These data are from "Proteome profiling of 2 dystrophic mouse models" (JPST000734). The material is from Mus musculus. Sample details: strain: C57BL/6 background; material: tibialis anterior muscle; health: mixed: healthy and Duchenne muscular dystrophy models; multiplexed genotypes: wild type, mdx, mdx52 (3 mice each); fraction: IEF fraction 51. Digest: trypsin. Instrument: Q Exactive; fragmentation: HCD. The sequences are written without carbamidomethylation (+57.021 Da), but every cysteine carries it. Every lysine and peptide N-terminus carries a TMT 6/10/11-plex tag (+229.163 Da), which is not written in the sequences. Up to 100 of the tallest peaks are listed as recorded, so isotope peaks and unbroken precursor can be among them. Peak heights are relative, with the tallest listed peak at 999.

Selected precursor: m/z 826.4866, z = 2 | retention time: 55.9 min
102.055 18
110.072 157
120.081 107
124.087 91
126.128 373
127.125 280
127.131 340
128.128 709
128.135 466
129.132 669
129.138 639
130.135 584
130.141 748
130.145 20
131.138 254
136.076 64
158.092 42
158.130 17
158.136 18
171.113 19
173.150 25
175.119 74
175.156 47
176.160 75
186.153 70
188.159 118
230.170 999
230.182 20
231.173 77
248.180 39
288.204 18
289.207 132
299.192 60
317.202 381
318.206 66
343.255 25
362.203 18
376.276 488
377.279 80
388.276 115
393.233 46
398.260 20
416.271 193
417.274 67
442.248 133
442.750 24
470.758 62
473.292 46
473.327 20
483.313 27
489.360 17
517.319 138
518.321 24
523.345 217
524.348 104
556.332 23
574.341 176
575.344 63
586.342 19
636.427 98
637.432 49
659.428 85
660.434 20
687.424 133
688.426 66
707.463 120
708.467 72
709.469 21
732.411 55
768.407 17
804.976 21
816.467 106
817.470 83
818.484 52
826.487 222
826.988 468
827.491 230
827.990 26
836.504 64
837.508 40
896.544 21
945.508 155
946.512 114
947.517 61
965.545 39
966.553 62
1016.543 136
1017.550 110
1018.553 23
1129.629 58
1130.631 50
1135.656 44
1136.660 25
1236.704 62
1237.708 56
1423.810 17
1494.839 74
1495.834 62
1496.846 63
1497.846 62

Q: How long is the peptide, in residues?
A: Length: 11 residues.

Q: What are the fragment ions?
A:
mz,ion
230.170,whole tag
130.141,reporter ion
128.128,reporter ion
129.132,reporter ion
129.138,reporter ion
130.135,reporter ion
376.276,y1+
128.135,reporter ion
317.202,b1+
126.128,reporter ion
127.131,reporter ion
127.125,reporter ion
131.138,reporter ion
826.487,precursor++
523.345,y2+
416.271,b2+
574.341,b4+
945.508,b7+
517.319,b3+
1016.543,b8+
687.424,b5+
289.207,a1+
707.463,y4+
388.276,a2+
946.512,b7+ isotope
1017.550,b8+ isotope
120.081,imm F
816.467,b6+
524.348,y2+ isotope
636.427,y3+
659.428,a5+
817.470,b6+ isotope
377.279,y1+ isotope
231.173,whole tag isotope
708.467,y4+ isotope
417.274,b2+ isotope
318.206,b1+ isotope
688.426,b5+ isotope
836.504,y5+
575.344,b4+ isotope
1236.704,y9+
947.517,b7+ 2nd isotope
1129.629,b9+
1237.708,y9+ isotope
1130.631,b9+ isotope
637.432,y3+ isotope
1135.656,y8+
837.508,y5+ isotope
965.545,y6+
1136.660,y8+ isotope
518.321,b3+ isotope
556.332,b4-H2O+
1018.553,b8+ 2nd isotope
709.469,y4+ 2nd isotope
130.145,reporter ion
398.260,b2-H2O+
660.434,a5+ isotope
171.113,int. GL
102.055,imm E

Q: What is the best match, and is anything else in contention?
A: SVTGLEEALFK (99%)

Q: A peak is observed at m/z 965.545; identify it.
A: m/z 965.545 is identified as y6+, representing the last 6 residues (EEALFK), charge 1+.

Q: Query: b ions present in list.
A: b1, b2, b3, b4, b5, b6, b7, b8 and b9.

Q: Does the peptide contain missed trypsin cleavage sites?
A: No missed cleavages.

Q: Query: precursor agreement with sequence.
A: m/z (calc) = 826.4872; error = -0.7 ppm.